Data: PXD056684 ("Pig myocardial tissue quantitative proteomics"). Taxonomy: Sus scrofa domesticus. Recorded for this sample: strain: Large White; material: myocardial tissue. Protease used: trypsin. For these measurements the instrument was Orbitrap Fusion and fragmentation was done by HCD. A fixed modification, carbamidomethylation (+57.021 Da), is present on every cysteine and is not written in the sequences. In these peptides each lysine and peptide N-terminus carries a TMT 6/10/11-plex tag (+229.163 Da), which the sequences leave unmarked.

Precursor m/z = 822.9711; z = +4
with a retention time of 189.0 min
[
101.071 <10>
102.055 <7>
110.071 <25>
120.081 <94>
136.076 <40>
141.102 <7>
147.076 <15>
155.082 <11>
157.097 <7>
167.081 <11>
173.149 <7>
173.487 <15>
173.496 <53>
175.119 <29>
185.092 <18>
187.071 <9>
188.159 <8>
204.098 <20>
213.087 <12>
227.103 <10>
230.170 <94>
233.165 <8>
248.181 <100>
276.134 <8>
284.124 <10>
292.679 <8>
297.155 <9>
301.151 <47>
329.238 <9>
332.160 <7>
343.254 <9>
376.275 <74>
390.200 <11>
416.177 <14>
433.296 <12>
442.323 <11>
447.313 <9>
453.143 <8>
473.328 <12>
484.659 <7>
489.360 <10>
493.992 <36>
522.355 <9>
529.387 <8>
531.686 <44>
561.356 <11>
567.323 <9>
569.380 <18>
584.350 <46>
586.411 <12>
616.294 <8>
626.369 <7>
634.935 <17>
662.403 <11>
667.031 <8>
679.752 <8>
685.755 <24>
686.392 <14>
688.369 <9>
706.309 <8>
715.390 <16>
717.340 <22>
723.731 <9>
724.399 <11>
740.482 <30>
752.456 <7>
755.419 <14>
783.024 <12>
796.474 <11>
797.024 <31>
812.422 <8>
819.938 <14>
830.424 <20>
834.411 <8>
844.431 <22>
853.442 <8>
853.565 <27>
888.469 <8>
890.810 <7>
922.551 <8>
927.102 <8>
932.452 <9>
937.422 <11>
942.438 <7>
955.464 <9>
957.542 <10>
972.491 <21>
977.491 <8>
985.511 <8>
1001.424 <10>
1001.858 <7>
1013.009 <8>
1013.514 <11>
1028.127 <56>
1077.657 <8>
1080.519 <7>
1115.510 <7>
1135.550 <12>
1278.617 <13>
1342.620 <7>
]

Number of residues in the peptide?
Peptide length = 22 residues.

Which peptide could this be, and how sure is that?
KLKPNPNLLFSDVYQEMPAQLR
Estimated confidence: 0.98

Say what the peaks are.
101.071 imm Q; 102.055 imm E; 120.081 imm F; 136.076 imm Y; 175.119 y(1); 230.170 tag ion; 292.679 y(5)(2+); 297.155 PAQ internal; 493.992 b(7)(3+); 529.387 b(3)(2+); 531.686 b(8)(3+); 567.323 y(5)-NH3; 569.380 b(9)(3+); 584.350 y(5); 634.935 b(5)(2+); 685.755 b(12)(3+); 715.390 y(6); 740.482 b(7)(2+); 797.024 b(8)(2+); 844.431 y(7); 853.565 b(9)(2+); 927.102 b(10)(2+); 955.464 y(8)-NH3; 972.491 y(8); 1028.127 b(12)(2+); 1077.657 b(13)(2+); 1135.550 y(9)